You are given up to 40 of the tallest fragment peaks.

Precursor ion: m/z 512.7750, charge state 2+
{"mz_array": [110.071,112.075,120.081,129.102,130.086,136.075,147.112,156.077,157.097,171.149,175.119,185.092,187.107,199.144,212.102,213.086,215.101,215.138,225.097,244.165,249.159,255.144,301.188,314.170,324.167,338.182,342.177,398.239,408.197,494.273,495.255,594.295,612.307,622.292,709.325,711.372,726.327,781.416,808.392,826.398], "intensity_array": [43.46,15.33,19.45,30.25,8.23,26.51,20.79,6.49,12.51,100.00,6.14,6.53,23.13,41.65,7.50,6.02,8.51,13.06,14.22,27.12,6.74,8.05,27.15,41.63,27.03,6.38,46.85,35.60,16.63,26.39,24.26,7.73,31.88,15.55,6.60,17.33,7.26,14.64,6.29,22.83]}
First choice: VVDVGGGVHSV
How sure: 0.80
Identified fragments:
110.071 → imm. H
129.102 → internal-VG-28
157.097 → internal-VG
171.149 → a2
187.107 → y2-18
199.144 → b2
215.101 → internal-VD
225.097 → internal-HS
314.170 → b3
324.167 → y3-18
342.177 → y3
594.295 → y7-18
612.307 → y7
711.372 → y8
808.392 → y9-18
826.398 → y9

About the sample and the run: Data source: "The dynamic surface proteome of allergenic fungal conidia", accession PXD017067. The digestion used trypsin. Instrument = Q Exactive.